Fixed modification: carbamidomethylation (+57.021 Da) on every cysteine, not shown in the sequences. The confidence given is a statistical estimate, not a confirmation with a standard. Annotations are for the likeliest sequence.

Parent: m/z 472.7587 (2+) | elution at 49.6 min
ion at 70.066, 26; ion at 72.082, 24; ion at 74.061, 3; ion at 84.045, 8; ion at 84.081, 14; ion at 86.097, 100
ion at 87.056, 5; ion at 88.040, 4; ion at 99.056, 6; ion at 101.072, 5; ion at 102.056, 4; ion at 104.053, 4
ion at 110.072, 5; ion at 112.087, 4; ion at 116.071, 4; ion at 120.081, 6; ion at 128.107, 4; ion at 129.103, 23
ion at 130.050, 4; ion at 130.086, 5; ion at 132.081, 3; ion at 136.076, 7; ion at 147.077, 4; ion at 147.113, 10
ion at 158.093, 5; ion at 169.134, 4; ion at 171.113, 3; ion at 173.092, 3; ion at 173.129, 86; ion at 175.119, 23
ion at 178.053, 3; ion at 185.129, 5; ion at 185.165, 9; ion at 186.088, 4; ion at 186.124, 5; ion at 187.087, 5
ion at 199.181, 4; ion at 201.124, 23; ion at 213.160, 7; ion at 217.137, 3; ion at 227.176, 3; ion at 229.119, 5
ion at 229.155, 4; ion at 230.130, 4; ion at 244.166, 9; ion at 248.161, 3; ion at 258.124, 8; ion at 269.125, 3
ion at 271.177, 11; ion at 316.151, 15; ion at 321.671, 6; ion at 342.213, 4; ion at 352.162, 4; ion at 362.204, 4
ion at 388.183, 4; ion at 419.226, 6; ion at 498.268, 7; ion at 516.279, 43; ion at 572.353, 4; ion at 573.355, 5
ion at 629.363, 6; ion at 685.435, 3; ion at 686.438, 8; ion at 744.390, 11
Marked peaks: y1 +K = 147.11; y2 +T = 248.16; y4 +GG = 362.20; y5 +G = 419.23; y6 +P = 516.28; y7 +L = 629.36; y8 +D = 744.39; b2 +SI = 201.12; b3 +D = 316.15; y1-H2O = 129.10; y1-NH3 = 130.09; y6-H2O = 498.27; a2 = 173.13; internal ID = 229.12; internal PGGG = 269.13; immonium P = 70.07; immonium T = 74.06; immonium K-NH3 = 84.08; immonium L/I = 86.10; immonium D = 88.04
Match: SIDLPGGGTK
How sure: confident, 99%
Modified residues: none
Precursor error: +5.7 ppm
Explained intensity: 61%
Bonds covered: 7 of 9
Precursor neutral mass: 943.503 Da

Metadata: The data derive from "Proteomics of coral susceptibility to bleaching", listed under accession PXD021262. For digestion, trypsin was used. Measured on Q Exactive (HCD).